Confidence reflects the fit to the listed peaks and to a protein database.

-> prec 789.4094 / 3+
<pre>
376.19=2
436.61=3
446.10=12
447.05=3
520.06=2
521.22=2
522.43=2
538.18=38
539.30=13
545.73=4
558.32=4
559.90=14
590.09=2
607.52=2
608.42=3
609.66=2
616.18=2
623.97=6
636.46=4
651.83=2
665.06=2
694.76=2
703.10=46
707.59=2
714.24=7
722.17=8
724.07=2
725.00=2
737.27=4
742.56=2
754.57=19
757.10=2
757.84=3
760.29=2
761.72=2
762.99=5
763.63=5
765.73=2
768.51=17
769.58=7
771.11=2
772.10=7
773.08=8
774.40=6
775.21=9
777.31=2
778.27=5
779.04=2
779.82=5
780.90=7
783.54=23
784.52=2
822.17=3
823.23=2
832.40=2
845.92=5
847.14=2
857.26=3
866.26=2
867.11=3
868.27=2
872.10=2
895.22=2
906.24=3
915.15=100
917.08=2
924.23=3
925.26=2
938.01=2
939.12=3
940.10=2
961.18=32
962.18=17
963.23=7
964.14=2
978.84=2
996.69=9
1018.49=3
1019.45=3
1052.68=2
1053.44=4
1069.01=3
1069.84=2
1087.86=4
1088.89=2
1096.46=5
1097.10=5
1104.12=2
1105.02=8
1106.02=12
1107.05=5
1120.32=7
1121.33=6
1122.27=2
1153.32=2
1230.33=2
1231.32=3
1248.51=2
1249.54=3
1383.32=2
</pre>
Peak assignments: 915.15 b16²⁺, 703.10 b5 or y12²⁺, 538.18 y4, 961.18 y18²⁺, 783.54 precursor-H2O³⁺, 559.90 b9²⁺, 539.30 y4+i, 446.10 b2, 996.69 b17²⁺, 1120.32 y10, 1121.33 y10+i, 1096.46 b19²⁺, 924.23 y8, 1018.49 y19²⁺, 857.26 b15²⁺, 447.05 b2+i, 1248.51 y11, 724.07 y6, 925.26 y8+i
Best match: [TMT6plex]-TDGSISGDRQPVTVADYISR
Certainty: 99%
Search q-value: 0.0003 | Source protein: RNA-binding protein FXR2 (Fxr2, Q9WVR4) | Location: 599-618 | Species: Mus musculus

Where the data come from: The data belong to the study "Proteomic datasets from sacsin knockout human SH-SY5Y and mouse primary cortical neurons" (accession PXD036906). The sample was sourced from Mus musculus. Proteolytic enzyme: trypsin. Spectra were acquired by CID fragmentation. The fragment scans are low resolution (about ±0.5 m/z).